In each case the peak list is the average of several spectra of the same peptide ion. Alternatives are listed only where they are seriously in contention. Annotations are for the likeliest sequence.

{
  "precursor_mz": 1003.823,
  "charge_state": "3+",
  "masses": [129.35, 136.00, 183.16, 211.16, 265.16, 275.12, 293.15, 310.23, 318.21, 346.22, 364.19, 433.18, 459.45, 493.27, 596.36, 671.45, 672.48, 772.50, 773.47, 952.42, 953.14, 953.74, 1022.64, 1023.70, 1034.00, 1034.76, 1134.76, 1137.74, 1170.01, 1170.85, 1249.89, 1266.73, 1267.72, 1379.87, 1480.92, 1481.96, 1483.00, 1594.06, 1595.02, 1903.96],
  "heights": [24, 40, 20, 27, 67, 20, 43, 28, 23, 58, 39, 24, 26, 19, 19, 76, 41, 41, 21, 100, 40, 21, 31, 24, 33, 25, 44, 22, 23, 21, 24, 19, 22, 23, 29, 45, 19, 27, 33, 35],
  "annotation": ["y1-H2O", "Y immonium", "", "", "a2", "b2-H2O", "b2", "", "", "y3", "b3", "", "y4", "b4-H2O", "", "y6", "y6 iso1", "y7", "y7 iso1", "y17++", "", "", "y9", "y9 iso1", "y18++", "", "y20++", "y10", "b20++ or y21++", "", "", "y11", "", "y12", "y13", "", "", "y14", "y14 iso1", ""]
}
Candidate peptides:
1. EYAFC[+57.0215]ASN[+0.9840]YPLVITLEDHLTPDLQAK (fairly confident, 90%)
2. EYAFC[+57.0215]ASNYPLVITLEDHLTPDLQ[+0.9840]AK (doubtful, 5%)
PTMs: carbamidomethylation on C5 and deamidation on N8
Order not shown by the fragments: E1-Y2, F4-A6, S7-N8, P10-V12, H18-L19, P21-D22, Q24-K26

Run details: The sample under study is from Zea mays. Fragmentation was done with HCD. Expect fragment mass errors of up to 0.5 m/z.